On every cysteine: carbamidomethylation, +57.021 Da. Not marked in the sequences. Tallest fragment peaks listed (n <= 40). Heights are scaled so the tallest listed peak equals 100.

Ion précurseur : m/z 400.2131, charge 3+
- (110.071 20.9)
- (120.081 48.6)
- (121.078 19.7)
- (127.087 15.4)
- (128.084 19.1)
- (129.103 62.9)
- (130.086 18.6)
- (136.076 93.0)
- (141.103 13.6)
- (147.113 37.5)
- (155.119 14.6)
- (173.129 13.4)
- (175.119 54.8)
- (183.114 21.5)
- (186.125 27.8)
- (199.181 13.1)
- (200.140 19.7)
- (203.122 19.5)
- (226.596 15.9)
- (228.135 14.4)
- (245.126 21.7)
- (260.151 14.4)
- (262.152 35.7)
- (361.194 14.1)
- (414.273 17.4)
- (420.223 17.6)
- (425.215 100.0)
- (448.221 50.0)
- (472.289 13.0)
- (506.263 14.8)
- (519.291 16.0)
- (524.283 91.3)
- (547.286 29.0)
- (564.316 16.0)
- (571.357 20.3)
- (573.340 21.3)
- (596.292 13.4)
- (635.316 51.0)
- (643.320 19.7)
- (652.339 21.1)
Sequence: DKGFVQVYSR
Match probability: 99%
Alternatives: none close
PTMs: none | Theoretical neutral mass: 1197.6142 Da | Mass error: +2.7 ppm | Precursor neutral mass: 1197.617 Da | Residues whose order the peaks leave open: D1-F4
Assigned peaks: {"imm(F)": 120.081, "imm(Y)": 136.076, "y1+": 175.119, "int(KG)": 186.125, "int(VQ-CO)": 200.140, "int(VQ)": 228.135, "y2-NH3+": 245.126, "y2+": 262.152, "a4+": 420.223, "y3+": 425.215, "b4+": 448.221, "a5+": 519.291, "y4+": 524.283, "b5+": 547.286, "y5-NH3+": 635.316, "y5+": 652.339}

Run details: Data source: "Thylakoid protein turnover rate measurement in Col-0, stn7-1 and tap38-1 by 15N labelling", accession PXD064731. Species sampled: Arabidopsis thaliana. Conditions of this sample: strain: Col-0; genotype: wild type; treatment: 15N metabolic labelling. Enzyme: trypsin. The peptide ions were fragmented by HCD; the mass spectrometer was Orbitrap Exploris 240.